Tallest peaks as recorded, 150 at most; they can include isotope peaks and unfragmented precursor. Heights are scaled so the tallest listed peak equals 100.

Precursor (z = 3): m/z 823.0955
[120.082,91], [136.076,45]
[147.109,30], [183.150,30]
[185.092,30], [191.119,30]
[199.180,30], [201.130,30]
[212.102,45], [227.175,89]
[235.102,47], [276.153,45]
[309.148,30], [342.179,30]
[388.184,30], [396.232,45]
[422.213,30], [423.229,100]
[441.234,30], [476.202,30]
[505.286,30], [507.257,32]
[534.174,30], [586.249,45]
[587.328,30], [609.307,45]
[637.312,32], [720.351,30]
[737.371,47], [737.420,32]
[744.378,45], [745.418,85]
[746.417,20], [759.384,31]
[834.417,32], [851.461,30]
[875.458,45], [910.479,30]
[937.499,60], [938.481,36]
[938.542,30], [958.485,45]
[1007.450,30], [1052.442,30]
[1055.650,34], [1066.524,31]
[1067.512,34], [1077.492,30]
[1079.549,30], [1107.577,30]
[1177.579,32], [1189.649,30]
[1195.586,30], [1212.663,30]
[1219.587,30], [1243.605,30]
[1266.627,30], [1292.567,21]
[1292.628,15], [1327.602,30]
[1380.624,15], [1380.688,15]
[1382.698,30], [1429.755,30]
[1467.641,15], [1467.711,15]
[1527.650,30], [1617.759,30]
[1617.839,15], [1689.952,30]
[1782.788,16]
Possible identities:
1. ILVVNNLSFSANEESLQSVFEK, firm
Modified residues: none
Formula: C110H175N27O37
Calculated monoisotopic mass: 2466.2642 Da
Error: +0.2 ppm
Matched intensity: 27%
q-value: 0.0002
Stretches of unproven order: V3-F9, A11-N12, Q17-V19, E21-K22
Ions assigned: 120.08 (imm. F); 199.18 (a2); 227.18 (b2); 276.15 (y2); 342.18 (int(NNL)); 423.23 (y3); 720.35 (y6-NH3); 737.37 (y6); 937.50 (y8); 1066.52 (y9); 1177.58 (y21++); 1195.59 (y10); 1380.69 (y12); 1467.71 (y13); 1617.84 (b15)

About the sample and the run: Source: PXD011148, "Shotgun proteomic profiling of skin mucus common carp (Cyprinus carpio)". Derived from Cyprinus carpio. Recorded for this sample: material: skin mucus; treatment: non-exposed control; group: non-exposed control. The digest was prepared with trypsin. The instrument was TripleTOF 5600.